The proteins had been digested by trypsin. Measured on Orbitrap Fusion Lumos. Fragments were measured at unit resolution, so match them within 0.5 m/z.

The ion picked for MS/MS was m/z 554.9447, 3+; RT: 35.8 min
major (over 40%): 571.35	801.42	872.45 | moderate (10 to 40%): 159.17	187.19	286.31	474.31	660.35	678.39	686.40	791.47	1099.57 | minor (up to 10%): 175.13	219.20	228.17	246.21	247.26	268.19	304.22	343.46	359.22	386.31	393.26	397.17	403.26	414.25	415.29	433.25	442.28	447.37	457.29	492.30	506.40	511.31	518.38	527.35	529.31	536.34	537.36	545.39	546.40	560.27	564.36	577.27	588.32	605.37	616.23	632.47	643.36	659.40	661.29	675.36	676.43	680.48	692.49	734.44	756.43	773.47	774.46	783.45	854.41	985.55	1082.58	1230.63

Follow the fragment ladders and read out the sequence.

The neutral mass calculated from the precursor m/z 554.9447 and charge 3+ is 1661.812 Da.

We read the y series from the C-terminus, starting from water plus a proton (19.018):
y1 175.13: +156.11 = R
y2 304.22: +129.09 = E
y3 403.26: +99.04 = V
y4 474.31: +71.05 = A
y5 571.35: +97.04 = P
y6 686.40: +115.05 = D
y7 801.42: +115.02 = D
y8 872.45: +71.03 = A
y9 985.55: +113.10 = L/I
y10 1099.57: +114.02 = N
y11 1230.63: +131.06 = M
From the last y ion to the intact peptide (MH+): 432.19 = a stretch of undetermined residues

b ions read from the N-terminal end; the starting point is a proton (1.007):
b(n) 187.19: +186.18 = a gap (could be W, or A + D, or E + G, or S + V, in either order)
b(n) 433.25: +246.06 = a gap (could be D + M, or F + V, or M(+15.99) + V, in either order)
b(n) 564.36: +131.11 = M
b(n) 678.39: +114.03 = N
b(n) 791.47: +113.08 = L/I

Partial sequence: [gap 186.18][gap 246.06]MNLADDPAVER. Each L may be isoleucine.

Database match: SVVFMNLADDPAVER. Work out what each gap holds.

- SV: calculated 186.100, observed 186.18
- VF: calculated 246.137, observed 246.06
The peptide's calculated mass is 1661.808 Da.

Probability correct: 0.99
Fragment matches:
- 159.17: a2+
- 175.13: y1+
- 187.19: b2+
- 268.19: b3-H2O+
- 286.31: b3+ or y5++
- 304.22: y2+
- 403.26: y3+
- 415.29: b4-H2O+
- 433.25: b4+
- 457.29: y4-NH3+
- 474.31: y4+
- 536.34: a5+
- 546.40: b5-H2O+
- 564.36: b5+
- 571.35: y5+
- 660.35: b6-H2O+
- 678.39: b6+
- 686.40: y6+
- 773.47: b7-H2O+
- 774.46: b7-NH3+
- 783.45: y7-H2O+
- 791.47: b7+
- 801.42: y7+
- 854.41: y8-H2O+
- 872.45: y8+
- 985.55: y9+
- 1082.58: y10-NH3+
- 1099.57: y10+
- 1230.63: y11+